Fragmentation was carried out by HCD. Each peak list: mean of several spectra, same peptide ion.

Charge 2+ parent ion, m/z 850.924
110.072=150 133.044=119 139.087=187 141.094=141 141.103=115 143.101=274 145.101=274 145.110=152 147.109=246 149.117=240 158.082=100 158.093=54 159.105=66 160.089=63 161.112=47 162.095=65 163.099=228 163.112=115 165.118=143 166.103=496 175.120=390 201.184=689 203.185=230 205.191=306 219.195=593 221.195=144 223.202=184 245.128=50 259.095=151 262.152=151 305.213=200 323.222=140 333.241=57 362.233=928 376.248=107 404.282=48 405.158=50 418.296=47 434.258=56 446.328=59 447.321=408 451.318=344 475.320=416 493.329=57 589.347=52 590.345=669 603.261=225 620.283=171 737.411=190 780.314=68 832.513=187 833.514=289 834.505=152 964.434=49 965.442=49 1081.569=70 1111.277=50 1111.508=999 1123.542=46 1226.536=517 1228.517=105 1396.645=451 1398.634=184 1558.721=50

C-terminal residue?
Arginine (R).

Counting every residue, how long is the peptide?
12 amino acid residues.

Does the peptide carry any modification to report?
Modified: yes (an iTRAQ 8-plex tag on the N-terminus, deamidation on N3, carbamidomethylation on C7 and carbamidomethylation on C10).

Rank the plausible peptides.
[+304.2054]-GIN[+0.9840]FIAC[+57.0215]PTC[+57.0215]SR
Certainty: 99%

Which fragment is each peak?
133.044 [imm. C(cam)]; 158.093 [y1-NH3]; 175.120 [y1]; 245.128 [y2-NH3]; 262.152 [y2]; 305.213 [whole tag]; 362.233 [b1]; 405.158 [y3-NH3]; 447.321 [a2]; 475.320 [b2]; 590.345 [b3]; 603.261 [y5-NH3]; 620.283 [y5]; 737.411 [b4]; 780.314 [y6]; 964.434 [y8]; 965.442 [y8 13C]; 1081.569 [b7]; 1111.508 [y9]; 1226.536 [y10]

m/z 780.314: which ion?
The peak at m/z 780.314 is y6: the last 6 residues (CPTCSR), charge 1+.